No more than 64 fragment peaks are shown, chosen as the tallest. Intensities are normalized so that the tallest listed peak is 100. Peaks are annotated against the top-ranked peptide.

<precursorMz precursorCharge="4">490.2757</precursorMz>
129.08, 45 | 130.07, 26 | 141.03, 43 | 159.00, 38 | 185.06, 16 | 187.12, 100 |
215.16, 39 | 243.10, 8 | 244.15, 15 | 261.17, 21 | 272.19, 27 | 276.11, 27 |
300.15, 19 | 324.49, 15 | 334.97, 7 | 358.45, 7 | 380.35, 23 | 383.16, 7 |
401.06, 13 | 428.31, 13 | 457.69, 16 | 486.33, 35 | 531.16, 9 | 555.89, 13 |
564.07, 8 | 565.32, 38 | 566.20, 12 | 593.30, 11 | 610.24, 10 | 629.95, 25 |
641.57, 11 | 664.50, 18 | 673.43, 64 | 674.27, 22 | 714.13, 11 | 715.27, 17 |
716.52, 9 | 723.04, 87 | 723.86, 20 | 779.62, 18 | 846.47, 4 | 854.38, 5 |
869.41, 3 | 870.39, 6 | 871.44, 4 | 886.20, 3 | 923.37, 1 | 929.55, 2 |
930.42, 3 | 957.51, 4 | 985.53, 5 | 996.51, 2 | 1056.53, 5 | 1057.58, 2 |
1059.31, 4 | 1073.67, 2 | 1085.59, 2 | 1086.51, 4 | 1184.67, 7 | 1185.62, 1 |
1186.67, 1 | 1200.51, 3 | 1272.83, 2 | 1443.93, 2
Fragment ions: y1-H2O = 129.08, imm(W) = 159.00, y2-H2O = 243.10, y2-NH3 = 244.15, y2 = 261.17, a2 = 272.19, b2 = 300.15, b3-H2O = 383.16, b3 = 401.06, y5 = 531.16, y10 2+ = 565.32, y11 2+ = 629.95, y12-H2O 2+ = 664.50, y12 2+ = 673.43, y13-H2O 2+ or b12 2+ = 714.13, y13 2+ = 723.04, y14 2+ = 779.62, b8 = 957.51
Hits:
#1 LWTLVSEQTRVNAAKNK, 99%
Formula: C86H144N26O26 | Calculated mass: 1957.0745 Da | Precursor error: -0.4 ppm | Backbone bonds with an ion: 9 of 16 | Protein: Large ribosomal subunit protein uL15 (Rpl27a, P14115) | Residues: 78-94 | Organism: Mus musculus

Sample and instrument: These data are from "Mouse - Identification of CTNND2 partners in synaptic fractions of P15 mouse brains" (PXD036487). The sample was obtained from Mus musculus. The sample: strain: Swiss; material: brain synaptic membrane fraction; time: postnatal day 15. The digest was prepared with trypsin. Acquisition: HCD on Orbitrap Fusion. Fragments were measured at unit resolution, so match them within 0.5 m/z.